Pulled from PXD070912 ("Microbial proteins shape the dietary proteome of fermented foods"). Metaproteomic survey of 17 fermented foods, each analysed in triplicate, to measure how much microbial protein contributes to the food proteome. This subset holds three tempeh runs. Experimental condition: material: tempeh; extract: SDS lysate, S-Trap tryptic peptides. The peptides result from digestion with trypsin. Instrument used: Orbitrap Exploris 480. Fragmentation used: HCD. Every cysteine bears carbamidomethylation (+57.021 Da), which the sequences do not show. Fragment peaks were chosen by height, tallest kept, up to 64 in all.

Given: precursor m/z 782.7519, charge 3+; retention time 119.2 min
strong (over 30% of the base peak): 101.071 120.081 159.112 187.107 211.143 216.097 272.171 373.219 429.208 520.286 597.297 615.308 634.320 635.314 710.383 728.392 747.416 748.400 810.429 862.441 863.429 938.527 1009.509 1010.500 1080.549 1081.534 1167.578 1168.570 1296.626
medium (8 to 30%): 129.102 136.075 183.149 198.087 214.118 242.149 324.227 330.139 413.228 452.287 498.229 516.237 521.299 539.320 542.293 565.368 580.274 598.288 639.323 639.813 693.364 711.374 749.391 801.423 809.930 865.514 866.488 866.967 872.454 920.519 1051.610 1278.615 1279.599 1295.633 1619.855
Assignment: SVSQNVLPLLQSAFDLNFTPR 99%
Calculated mass: 2345.2379 Da
Mass error: -1.7 ppm
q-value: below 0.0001
Precursor neutral mass: 2345.234 Da
Explained peaks: 272.171 y2; 373.219 y3; 520.286 y4; 747.416 y6; 862.441 y7; 1009.509 y8; 1080.549 y9; 1167.578 y10; 1295.633 y11; 809.930 y14(2+); 187.107 b2; 516.237 b5; 615.308 b6; 728.392 b7; 938.527 b9; 1051.610 b10; 1278.615 y11-NH3; 639.813 y11-NH3(2+); 801.423 y14-NH3(2+); 498.229 b5-H2O; 597.297 b6-H2O; 710.383 b7-H2O; 920.519 b9-H2O; 159.112 a2; 183.149 LP-CO internal; 198.087 SQ-H2O internal; 211.143 LP internal; 214.118 NV internal; 216.097 SQ internal; 242.149 LQ internal; 324.227 LPL internal; 330.139 SQN internal; 429.208 VSQN internal; 452.287 PLLQ internal; 539.320 PLLQS internal; 101.071 imm Q; 120.081 imm F; 1296.626 y11 13C